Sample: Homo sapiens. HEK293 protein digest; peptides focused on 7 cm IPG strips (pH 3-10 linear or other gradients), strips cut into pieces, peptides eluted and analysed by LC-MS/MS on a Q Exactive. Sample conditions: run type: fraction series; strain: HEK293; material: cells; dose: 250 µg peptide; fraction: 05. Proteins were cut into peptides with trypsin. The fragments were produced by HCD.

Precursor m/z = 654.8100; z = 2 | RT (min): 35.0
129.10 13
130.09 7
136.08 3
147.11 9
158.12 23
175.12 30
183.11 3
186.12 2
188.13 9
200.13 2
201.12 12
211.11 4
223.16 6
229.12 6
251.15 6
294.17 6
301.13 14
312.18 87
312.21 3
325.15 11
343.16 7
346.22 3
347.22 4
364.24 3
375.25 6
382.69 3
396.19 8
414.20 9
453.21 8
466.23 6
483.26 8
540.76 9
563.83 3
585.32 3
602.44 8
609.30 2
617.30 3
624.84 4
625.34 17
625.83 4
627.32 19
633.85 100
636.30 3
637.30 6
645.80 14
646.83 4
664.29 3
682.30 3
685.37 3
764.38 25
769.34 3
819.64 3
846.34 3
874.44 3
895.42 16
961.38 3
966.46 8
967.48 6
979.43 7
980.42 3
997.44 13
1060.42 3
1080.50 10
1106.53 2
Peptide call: EVNAMHSLDHR [99%]
Elemental formula: C53H85N19O18S
Bonds covered: 7 of 10
Protein's organism: Homo sapiens
Observed mass: 1307.605 Da
Order not fixed by the main ion series: E1-V2, S7-D9
Identified fragments: {"y1+": 175.12, "a2+": 201.12, "b2-H2O+": 211.11, "b2+": 229.12, "y2-H2O+": 294.17, "y2+": 312.18, "b3-H2O+": 325.15, "b3+": 343.16, "y6++": 382.69, "b4-H2O+": 396.19, "b4+": 414.20, "internal HSLD": 453.21, "y9++": 540.76, "y5+": 627.32, "b6-H2O+": 664.29, "b6+": 682.30, "y6+": 764.38, "y7+": 895.42, "y8+": 966.46, "b9-H2O+": 979.43, "b9-NH3+": 980.42, "b9+": 997.44, "y9+": 1080.50}